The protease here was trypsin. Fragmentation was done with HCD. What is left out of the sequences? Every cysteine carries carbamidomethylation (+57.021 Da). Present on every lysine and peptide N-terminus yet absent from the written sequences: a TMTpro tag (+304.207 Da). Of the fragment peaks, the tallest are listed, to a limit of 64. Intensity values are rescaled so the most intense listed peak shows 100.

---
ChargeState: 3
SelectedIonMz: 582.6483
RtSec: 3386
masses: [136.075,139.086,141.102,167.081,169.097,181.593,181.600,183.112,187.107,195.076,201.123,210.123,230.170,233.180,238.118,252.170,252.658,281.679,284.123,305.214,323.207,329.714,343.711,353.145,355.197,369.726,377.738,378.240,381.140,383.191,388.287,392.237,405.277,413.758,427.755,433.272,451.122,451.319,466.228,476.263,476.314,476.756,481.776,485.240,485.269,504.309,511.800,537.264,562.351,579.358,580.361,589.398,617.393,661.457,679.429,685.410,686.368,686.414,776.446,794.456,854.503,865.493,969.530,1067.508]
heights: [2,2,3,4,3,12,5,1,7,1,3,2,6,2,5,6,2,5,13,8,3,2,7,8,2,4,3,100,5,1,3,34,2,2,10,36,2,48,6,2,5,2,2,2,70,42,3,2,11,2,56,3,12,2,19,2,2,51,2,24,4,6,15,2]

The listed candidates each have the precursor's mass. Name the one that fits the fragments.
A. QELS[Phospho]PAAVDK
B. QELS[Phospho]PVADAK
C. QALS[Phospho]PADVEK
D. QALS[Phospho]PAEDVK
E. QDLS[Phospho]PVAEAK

(C)
Matched fragment ions of the b and y series: 2 for A, 2 for B, 10 for C, 7 for D and 2 for E.

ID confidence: near certain
Ion assignments: int(PA-CO) 141.102, int(PA) 169.097, y2-H2O²⁺ 281.679, int(PAD) 284.123, intact tag 305.214, int(PADV) 383.191, a1 405.277, b1 433.272, int(S[Phospho]PAD) 451.122, y1 451.319, a2 476.314, y6²⁺ 481.776, b2 504.309, y2-H2O 562.351, y2 580.361, a3 589.398, b3 617.393, y3 679.429, b4-H3PO4 686.414, y4-H2O 776.446, y4 794.456, b6-H3PO4 854.503, y5 865.493, b7-H3PO4 969.530, b7 1067.508